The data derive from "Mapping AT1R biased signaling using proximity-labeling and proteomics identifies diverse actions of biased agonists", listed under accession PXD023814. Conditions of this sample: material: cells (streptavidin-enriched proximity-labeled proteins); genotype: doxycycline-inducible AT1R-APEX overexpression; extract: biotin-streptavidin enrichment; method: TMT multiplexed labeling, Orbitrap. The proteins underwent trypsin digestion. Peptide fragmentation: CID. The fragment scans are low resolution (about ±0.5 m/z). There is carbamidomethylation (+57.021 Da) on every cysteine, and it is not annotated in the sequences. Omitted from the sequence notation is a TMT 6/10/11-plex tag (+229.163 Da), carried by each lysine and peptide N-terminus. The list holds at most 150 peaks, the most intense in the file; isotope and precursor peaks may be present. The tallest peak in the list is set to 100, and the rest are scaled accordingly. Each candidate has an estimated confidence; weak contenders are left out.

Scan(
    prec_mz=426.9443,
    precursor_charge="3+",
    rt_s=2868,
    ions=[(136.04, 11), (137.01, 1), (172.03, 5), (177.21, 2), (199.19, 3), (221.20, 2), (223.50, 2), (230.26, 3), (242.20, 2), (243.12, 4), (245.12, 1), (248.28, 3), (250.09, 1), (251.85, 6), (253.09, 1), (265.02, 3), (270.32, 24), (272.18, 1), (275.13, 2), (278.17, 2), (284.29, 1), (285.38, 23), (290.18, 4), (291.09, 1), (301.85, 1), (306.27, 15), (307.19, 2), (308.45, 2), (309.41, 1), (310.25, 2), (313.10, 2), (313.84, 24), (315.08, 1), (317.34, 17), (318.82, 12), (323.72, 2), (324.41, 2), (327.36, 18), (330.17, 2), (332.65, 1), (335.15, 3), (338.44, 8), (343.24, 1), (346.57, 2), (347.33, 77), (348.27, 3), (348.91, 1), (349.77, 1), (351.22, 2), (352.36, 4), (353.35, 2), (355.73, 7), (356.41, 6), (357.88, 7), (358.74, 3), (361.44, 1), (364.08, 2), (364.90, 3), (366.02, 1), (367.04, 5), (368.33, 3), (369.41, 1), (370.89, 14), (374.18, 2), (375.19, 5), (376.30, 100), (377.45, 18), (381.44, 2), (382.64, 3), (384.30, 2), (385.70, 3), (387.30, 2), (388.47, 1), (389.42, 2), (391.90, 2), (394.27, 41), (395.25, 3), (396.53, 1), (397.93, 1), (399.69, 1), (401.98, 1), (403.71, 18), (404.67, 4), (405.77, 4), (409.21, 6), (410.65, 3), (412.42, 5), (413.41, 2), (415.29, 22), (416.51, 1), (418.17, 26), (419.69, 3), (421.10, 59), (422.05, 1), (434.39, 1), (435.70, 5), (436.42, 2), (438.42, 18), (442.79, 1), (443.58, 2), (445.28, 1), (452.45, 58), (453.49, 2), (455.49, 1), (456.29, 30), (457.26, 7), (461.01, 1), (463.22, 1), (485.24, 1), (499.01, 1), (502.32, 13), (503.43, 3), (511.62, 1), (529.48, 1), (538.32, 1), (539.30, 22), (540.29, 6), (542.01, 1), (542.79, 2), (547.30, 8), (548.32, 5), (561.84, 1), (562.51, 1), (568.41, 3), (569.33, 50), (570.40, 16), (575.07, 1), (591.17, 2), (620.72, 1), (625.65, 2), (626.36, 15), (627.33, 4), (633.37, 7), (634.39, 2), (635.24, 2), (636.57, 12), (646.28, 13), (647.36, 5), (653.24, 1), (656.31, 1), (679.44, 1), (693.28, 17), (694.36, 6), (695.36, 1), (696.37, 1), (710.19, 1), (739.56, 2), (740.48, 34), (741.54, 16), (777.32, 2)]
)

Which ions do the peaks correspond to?
- y1, 376.30
- precursor-H2O^3, 421.10
- b6^2, 452.45
- b3, 569.33
- b5, 740.48
- b2, 456.29
- b4^2, 313.84
- y2^2, 270.32
- y2, 539.30
- y1 M+1, 377.45
- y3^2, 327.36
- b5 M+1, 741.54
- b3 M+1, 570.40
- b4, 626.36
- b5^2, 370.89
- imm Y, 136.04
- b2 M+1, 457.26
- y4^2, 355.73
- y2 M+1, 540.29
- b4 M+1, 627.33

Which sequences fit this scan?
LILGNYK (highly likely, 95%)